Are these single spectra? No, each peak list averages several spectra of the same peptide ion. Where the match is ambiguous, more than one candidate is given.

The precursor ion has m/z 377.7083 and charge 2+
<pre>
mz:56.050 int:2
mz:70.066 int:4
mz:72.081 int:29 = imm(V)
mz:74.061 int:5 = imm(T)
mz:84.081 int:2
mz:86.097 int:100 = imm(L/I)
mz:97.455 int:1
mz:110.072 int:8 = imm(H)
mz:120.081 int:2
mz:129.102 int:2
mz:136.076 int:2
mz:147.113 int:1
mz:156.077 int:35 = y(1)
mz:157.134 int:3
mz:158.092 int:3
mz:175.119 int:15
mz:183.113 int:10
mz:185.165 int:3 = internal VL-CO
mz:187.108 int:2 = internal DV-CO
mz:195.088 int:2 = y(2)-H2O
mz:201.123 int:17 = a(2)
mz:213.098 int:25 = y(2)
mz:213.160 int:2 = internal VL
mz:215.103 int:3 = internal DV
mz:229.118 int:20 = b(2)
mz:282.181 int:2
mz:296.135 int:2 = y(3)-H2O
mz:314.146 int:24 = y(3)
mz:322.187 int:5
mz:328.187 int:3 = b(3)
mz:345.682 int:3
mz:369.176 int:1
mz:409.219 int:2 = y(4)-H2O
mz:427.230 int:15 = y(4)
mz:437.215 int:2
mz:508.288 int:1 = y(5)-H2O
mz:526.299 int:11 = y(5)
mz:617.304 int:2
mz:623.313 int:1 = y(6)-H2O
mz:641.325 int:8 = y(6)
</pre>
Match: LDVLTGH
Est. probability: 99%
Modified residues: none | Elemental formula: C33H55N9O11 | Calculated monoisotopic mass: 753.4021 Da | Intensity explained: 84% | Bonds covered: 6 of 6 | Protein's organism: Escherichia coli | Order not fixed by the main ion series: none

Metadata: In terms of species, the sample is from Escherichia coli. The experiment used HCD for fragmentation.